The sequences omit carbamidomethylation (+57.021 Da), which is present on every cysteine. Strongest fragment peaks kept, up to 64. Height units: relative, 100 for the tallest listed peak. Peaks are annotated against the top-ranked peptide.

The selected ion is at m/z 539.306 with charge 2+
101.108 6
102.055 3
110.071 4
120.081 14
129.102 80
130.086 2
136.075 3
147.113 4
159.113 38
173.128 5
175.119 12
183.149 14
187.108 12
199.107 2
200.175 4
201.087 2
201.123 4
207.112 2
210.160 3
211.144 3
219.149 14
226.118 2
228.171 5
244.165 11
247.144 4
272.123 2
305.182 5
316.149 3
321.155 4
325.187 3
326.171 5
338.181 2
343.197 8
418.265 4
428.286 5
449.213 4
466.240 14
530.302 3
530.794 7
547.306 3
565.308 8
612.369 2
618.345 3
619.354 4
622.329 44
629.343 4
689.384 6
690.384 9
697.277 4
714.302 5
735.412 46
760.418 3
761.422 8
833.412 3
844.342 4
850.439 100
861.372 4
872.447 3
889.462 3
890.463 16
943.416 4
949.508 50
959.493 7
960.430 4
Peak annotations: 175.119 y1, 338.181 y2, 466.240 y4, 565.308 y5, 622.329 y6, 735.412 y7, 850.439 y8, 949.508 y9, 228.171 b2, 343.197 b3, 612.369 b6, 321.155 y2-NH3, 449.213 y4-NH3, 833.412 y8-NH3, 210.160 b2-H2O, 211.144 b2-NH3, 325.187 b3-H2O, 326.171 b3-NH3, 101.108 a1, 200.175 a2, 530.302 precursor-H2O++, 530.794 precursor-NH3++, 136.075 Imm-Y
Candidate: KVN[Deamidated]LGVGAYR
ID confidence: very strong, 99%
Modified residues: deamidation on N3; Chemical formula: C48H80N14O14; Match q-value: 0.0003; Organism: Homo sapiens; Measured neutral mass: 1076.597 Da

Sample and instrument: Species sampled: Homo sapiens. Recorded for this sample: material: right atrium biopsy; clinical group: mitral valve regurgitation; fraction: 2. Proteins were subjected to digestion with trypsin. Note that the data were acquired on Q Exactive with HCD fragmentation.